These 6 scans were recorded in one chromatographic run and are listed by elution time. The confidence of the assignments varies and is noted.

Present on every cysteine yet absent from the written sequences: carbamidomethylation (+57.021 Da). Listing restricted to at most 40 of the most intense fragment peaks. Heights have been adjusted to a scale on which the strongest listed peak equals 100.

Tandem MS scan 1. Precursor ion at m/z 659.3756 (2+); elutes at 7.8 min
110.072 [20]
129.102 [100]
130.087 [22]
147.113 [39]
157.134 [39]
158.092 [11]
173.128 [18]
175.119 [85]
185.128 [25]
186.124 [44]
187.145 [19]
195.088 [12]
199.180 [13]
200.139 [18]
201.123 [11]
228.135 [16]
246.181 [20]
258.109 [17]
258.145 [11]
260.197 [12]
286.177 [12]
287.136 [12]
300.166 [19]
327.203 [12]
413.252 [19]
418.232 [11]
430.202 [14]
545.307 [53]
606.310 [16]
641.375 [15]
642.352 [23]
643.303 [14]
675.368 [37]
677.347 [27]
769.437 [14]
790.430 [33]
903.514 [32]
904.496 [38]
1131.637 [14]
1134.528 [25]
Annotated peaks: none
Leading candidate: no confident match
Part of the spectrum fits: GKNIIIATGSDVK (2+), giving y1 147.113, b2 186.124, y2 246.181, b3 300.166, b4 413.252, y6 606.310, y7 677.347, y8 790.430, y9 903.514

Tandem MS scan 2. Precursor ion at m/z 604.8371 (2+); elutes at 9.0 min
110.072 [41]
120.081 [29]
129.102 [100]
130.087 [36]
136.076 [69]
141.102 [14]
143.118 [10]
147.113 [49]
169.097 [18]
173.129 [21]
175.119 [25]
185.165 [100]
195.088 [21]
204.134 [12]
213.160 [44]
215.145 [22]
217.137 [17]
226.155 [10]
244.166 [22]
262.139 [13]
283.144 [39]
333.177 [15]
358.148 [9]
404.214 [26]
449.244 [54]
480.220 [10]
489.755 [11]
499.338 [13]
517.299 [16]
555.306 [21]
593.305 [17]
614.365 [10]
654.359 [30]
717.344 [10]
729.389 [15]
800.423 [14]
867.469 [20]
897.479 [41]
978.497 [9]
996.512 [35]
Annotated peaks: none
Leading candidate: not identified

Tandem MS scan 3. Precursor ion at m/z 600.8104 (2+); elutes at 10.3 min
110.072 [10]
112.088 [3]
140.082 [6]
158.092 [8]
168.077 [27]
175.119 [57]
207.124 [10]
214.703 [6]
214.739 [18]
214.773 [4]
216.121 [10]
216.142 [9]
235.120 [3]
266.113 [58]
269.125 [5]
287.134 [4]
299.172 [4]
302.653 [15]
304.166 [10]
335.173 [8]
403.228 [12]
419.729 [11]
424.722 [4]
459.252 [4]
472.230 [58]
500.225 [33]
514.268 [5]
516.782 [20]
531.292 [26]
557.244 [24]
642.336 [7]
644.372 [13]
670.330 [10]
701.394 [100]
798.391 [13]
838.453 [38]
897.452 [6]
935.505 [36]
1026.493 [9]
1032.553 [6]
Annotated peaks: none
Leading candidate: no peptide assigned

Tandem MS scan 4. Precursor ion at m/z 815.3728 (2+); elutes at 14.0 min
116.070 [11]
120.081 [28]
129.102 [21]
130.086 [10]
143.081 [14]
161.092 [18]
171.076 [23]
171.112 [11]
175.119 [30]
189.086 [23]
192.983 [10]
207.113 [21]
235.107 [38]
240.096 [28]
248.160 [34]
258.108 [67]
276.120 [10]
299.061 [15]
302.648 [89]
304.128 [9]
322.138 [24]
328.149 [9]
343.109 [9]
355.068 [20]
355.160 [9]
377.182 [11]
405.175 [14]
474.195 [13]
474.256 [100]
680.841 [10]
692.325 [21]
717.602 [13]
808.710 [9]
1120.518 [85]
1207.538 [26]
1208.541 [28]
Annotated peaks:
248.160 y2 +TK
474.256 y4 +PE
692.325 y6 +SM
1120.518 y10
1207.538 y11 +S
189.086 b2 +ST
276.120 b3 +S
129.102 y1-H2O
130.086 y1-NH3
171.076 b2-H2O
258.108 b3-H2O
405.175 b4-H2O
161.092 a2
207.113 internal SF-CO
235.107 internal SF
304.128 internal SFS-H2O
322.138 internal SFS
328.149 internal PET
120.081 imm. F
1208.541 y11+i
Leading candidate: STSFSPTTESMPETK (confidence 0.98)
Mass error: +4.3 ppm | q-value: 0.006 | Source protein: Electron transfer flavoprotein subunit alpha (LOC100829269, I1GL66) | Order not fixed by the main ion series: S1-T2, P6-E9, S10-M11, P12-E13, T14-K15

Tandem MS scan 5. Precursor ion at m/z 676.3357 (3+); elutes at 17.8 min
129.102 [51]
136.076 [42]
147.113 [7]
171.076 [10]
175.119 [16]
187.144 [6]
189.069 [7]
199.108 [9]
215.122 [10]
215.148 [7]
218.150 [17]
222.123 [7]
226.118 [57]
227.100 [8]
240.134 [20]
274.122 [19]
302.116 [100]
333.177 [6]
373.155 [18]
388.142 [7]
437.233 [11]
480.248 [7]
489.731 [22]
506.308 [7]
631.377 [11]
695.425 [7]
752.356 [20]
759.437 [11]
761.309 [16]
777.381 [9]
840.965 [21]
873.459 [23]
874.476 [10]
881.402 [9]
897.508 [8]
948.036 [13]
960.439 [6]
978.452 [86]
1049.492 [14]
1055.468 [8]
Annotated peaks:
175.119 y1 +R
873.459 y7
437.233 y7^2
777.381 b7
1055.468 b9 +YD
226.118 b2-H2O
227.100 b2-NH3
136.076 imm. Y
Leading candidate: KDAAEYVYDVPGTWKER (confidence 0.90)
Mass error: +2.8 ppm | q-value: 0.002 | Source protein: PsbP C-terminal domain-containing protein (LOC100843794, I1I8E7) | Order not fixed by the main ion series: K1-V7, Y8-D9, P11-E16

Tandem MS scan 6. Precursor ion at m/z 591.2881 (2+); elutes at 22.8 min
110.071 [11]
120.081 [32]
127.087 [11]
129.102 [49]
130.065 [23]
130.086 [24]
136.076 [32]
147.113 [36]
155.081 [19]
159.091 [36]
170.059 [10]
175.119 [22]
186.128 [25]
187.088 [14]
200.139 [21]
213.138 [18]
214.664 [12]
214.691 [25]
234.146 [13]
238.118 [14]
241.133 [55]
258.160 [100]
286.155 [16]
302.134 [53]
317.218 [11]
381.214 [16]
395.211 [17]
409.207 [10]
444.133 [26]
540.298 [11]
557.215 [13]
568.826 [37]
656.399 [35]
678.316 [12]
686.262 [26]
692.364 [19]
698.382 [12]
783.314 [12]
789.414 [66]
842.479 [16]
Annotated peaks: none
Leading candidate: unknown

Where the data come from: Organism of origin: Brachypodium distachyon. The sample: material: leaf; health: healthy; extract: co-immunoprecipitation eluate, in-gel trypsin digest. The digesting enzyme was trypsin. Tandem mass spectra were obtained on Q Exactive HF by means of HCD fragmentation.